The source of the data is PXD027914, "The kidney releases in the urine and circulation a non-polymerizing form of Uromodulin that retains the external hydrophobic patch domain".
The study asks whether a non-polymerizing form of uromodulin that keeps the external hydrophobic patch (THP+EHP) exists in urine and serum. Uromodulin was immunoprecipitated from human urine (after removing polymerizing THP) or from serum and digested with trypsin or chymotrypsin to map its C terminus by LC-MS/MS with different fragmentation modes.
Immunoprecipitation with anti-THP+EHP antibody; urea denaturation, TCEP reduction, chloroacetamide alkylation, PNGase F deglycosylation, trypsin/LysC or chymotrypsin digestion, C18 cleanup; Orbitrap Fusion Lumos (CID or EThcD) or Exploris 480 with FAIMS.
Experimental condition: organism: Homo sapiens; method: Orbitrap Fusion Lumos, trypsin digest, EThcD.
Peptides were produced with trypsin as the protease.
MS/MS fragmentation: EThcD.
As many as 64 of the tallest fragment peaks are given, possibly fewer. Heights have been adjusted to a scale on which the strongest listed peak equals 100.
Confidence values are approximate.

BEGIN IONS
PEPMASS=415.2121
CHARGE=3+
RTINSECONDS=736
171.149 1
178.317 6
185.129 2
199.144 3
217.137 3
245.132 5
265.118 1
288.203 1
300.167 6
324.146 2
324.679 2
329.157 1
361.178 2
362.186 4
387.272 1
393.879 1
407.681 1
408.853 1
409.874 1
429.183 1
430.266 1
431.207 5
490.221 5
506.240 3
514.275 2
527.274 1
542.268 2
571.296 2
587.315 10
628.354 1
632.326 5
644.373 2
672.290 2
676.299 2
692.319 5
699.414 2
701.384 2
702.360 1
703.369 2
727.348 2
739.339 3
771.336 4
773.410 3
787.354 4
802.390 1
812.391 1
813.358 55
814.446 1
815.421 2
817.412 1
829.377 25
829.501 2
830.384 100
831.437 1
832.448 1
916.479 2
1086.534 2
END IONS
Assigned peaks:
| m/z | ion |
|---|---|
| 288.203 | y2 +LR |
| 387.272 | y3 +V |
| 324.679 | y6(2+) +GGM(ox) |
| 632.326 | z6 |
| 703.369 | z7 +A |
| 817.412 | z8 +N |
| 916.479 | z9 +V |
| 527.274 | z10(2+) +H |
| 429.183 | b9(2+) |
| 329.157 | c3 +SSH |
| 542.268 | c5 +VN |
| 727.348 | c8 +AGG |
| 1086.534 | c11 +M(ox)VL |
| 702.360 | y7-NH3 |
| 393.879 | parent-CH4SO(3+) |
What it could be:
#1 SSHVNAGGM(ox)VLR: 0.90
Calculated monoisotopic mass: 1242.6139 Da
Bond coverage: 9 of 11
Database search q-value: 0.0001
Observed mass: 1242.614 Da
Stretches of unproven order: none